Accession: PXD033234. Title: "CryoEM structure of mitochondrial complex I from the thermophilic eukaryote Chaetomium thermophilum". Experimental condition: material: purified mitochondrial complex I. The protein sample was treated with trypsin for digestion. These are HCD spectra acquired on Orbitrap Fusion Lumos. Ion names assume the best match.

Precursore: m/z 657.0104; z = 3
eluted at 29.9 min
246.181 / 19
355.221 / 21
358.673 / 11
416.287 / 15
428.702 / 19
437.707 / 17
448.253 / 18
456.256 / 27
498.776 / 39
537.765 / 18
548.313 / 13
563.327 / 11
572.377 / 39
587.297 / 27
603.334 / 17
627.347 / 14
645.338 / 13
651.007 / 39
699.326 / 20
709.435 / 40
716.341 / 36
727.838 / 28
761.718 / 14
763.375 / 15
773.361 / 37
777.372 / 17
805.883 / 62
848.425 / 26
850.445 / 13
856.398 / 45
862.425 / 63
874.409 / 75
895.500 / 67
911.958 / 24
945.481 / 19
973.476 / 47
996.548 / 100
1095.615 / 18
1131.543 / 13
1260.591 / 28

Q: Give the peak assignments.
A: y2 +VK = 246.181, y4 +GL = 416.287, y6 +GV = 572.377, y7 +H = 709.435, y7^2 = 355.221, y9 +GE = 895.500, y9^2 = 448.253, y10 +T = 996.548, y10^2 = 498.776, y11 +V = 1095.615, y11^2 = 548.313, y13^2 +GT = 627.347, b4 = 456.256, b5 +M = 587.297, b6 +E = 716.341, b6^2 = 358.673, b7 +G = 773.361, b8 +T = 874.409, b8^2 = 437.707, b9 +V = 973.476, b10^2 +T = 537.765, b11 +G = 1131.543, b12 +E = 1260.591, b13^2 +H = 699.326, b14^2 +G = 727.838, b15^2 +V = 777.372, b16^2 +G = 805.883, b17^2 +L = 862.425, b18^2 +V = 911.958, b8-18 = 856.398, b8-18^2 = 428.702, a9 = 945.481, precursor-18^3 = 651.007

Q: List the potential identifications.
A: {"RAVEMEGTVTGEHGVGLVK": 0.99}